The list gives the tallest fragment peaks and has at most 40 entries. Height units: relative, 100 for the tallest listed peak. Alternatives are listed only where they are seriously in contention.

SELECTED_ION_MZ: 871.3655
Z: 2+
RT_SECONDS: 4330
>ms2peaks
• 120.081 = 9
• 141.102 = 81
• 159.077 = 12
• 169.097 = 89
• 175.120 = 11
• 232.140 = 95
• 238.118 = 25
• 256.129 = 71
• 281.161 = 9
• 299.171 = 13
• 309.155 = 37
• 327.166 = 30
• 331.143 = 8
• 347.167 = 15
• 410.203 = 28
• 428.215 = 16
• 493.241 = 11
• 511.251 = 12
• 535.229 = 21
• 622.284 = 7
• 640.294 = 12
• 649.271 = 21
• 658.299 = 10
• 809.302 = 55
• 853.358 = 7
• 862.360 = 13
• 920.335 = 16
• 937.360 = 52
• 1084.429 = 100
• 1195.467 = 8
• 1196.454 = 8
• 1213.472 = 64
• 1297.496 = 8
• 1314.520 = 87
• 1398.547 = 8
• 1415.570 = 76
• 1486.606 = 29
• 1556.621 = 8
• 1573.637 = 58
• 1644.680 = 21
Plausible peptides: {"PASATTEFQC(cam)NGMDGR": "99%"}
Molecular formula: C69H108N22O27S2
Matched intensity: 97%
Bonds covered: 14 of 15
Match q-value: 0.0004
From protein: Fucose binding lectin (B5AXH0)
Observed mass: 1740.716 Da
Peptide ends: one end was not made by the enzyme
Residues the ladder does not order: G12-M13
Interpreted peaks:
m/z 120.081: F immonium
m/z 141.102: a2
m/z 159.077: internal AS
m/z 169.097: b2
m/z 175.120: y1
m/z 232.140: y2
m/z 238.118: b3-H2O
m/z 256.129: b3
m/z 299.171: a4
m/z 309.155: b4-H2O
m/z 327.166: b4
m/z 347.167: y3
m/z 410.203: b5-H2O
m/z 428.215: b5
m/z 511.251: b6-H2O
m/z 535.229: y5
m/z 640.294: b7-H2O
m/z 649.271: y6
m/z 658.299: b7
m/z 809.302: y7
m/z 862.360: precursor-H2O(2+)
m/z 920.335: y8-NH3
m/z 937.360: y8
m/z 1084.429: y9
m/z 1195.467: y10-H2O
m/z 1196.454: y10-NH3
m/z 1213.472: y10
m/z 1297.496: y11-NH3
m/z 1314.520: y11
m/z 1398.547: y12-NH3
m/z 1415.570: y12
m/z 1486.606: y13
m/z 1556.621: y14-NH3
m/z 1573.637: y14
m/z 1644.680: y15

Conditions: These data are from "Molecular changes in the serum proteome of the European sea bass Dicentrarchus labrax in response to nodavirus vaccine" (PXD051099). The sample under study is from Dicentrarchus labrax. Sample details: material: blood serum. Enzyme used for proteolysis: trypsin. Instrument = Orbitrap Exploris 480.